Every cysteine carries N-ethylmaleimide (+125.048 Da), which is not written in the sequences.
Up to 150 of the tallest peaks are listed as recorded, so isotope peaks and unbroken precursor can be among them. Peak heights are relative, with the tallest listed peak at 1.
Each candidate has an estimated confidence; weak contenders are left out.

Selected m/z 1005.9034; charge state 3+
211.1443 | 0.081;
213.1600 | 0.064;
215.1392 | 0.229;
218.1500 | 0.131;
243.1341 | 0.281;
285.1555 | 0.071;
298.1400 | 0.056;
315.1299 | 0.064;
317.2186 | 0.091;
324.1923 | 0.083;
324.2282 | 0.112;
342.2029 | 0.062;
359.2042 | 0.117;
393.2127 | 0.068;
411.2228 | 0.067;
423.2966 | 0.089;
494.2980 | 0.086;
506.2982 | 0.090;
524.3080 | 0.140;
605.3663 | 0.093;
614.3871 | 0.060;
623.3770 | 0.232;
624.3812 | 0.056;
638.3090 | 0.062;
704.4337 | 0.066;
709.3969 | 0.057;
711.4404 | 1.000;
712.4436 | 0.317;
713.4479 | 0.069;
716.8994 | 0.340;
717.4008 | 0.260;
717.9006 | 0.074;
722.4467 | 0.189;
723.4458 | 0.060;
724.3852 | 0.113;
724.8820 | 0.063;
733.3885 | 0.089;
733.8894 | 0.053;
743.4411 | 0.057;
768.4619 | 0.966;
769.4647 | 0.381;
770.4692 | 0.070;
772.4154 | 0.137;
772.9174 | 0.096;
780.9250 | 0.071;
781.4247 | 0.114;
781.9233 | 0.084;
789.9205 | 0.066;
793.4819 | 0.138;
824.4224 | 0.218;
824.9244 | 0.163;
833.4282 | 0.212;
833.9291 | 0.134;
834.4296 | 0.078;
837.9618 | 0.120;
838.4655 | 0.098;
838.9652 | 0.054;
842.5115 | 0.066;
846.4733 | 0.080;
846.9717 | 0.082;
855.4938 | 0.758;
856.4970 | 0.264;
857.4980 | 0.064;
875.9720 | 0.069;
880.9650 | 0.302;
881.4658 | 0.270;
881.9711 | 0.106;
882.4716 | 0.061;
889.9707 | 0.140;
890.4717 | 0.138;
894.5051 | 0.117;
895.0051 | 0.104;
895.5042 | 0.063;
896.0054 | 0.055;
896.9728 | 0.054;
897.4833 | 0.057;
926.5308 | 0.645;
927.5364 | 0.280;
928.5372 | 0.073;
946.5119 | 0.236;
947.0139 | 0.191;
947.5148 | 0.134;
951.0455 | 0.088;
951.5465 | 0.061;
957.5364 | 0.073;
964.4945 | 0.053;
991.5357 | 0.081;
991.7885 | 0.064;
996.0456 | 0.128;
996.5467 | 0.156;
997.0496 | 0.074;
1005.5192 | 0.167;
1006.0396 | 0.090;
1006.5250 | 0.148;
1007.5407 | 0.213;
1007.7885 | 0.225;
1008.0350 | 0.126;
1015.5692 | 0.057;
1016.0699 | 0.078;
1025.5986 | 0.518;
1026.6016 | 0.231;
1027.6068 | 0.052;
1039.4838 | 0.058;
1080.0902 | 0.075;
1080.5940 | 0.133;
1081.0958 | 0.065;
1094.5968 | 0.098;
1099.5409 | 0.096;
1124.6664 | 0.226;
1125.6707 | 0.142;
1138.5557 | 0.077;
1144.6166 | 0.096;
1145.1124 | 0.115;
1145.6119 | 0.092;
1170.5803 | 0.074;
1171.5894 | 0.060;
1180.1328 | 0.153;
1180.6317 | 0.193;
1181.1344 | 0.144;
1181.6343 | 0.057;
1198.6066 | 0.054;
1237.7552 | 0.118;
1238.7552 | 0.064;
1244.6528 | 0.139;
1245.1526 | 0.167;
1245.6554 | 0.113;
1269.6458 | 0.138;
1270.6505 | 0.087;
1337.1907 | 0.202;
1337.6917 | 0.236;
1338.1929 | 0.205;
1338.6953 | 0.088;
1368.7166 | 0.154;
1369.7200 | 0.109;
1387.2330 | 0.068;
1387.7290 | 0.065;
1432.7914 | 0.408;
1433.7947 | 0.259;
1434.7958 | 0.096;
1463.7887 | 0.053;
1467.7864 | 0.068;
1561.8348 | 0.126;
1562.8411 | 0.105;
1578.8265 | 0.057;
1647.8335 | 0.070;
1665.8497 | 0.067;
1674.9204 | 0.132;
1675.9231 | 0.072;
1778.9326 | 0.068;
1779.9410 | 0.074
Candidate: EAPILVVAPHSSYVDSILVVASGPPSIVAK
Conf.: 0.90
Mods: none | Protein match: Lysophosphatidylcholine acyltransferase (LPCAT, Q0KHU5) | Measured neutral mass: 3014.688 Da
Labelled peaks: int(PI) 211.1443, int(LV) 213.1600, y2 218.1500, b3 298.1400, y3 317.2186, int(PIL) 324.2282, b4-H2O 393.2127, b4 411.2228, int(PILV) 423.2966, int(PPSIV) 494.2980, b5-H2O 506.2982, b5 524.3080, b6-H2O 605.3663, y6 614.3871, b6 623.3770, b6 M+1 624.3812, b7-H2O 704.4337, y7 711.4404, y7 M+1 712.4436, y7 M+2 713.4479, b7 722.4467, b7 M+1 723.4458, y8 768.4619, y8 M+1 769.4647, y8 M+2 770.4692, b8 793.4819, b16-H2O 2+ 824.4224, b16-H2O 2+ M+1 824.9244, b16 2+ 833.4282, b16 2+ M+1 833.9291, b16 2+ M+2 834.4296, y9 855.4938, y9 M+1 856.4970, y9 M+2 857.4980, b17-H2O 2+ 880.9650, b17-H2O 2+ M+1 881.4658, b17-H2O 2+ M+2 881.9711, b17-H2O 2+ M+3 882.4716, b17 2+ 889.9707, b17 2+ M+1 890.4717, y10 926.5308, y10 M+1 927.5364, y10 M+2 928.5372, b18 2+ 946.5119, b18 2+ M+1 947.0139, b18 2+ M+2 947.5148, b19 2+ 996.0456, b19 2+ M+1 996.5467, b19 2+ M+2 997.0496, y11 1025.5986, y11 M+1 1026.6016, y11 M+2 1027.6068, y12 1124.6664, y12 M+1 1125.6707, y13 1237.7552, y13 M+1 1238.7552, b14 1463.7887, b15 1578.8265, b16-H2O 1647.8335, b16 1665.8497, b17 1778.9326, b17 M+1 1779.9410

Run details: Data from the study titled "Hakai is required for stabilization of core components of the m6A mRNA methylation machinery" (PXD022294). Sample organism: Drosophila melanogaster. Sample conditions: strain: S2R+; material: cells; genotype: control knockdown (lacZ dsRNA). Protein digestion was performed with trypsin. Tandem mass spectra were obtained on Q Exactive Plus by means of HCD fragmentation.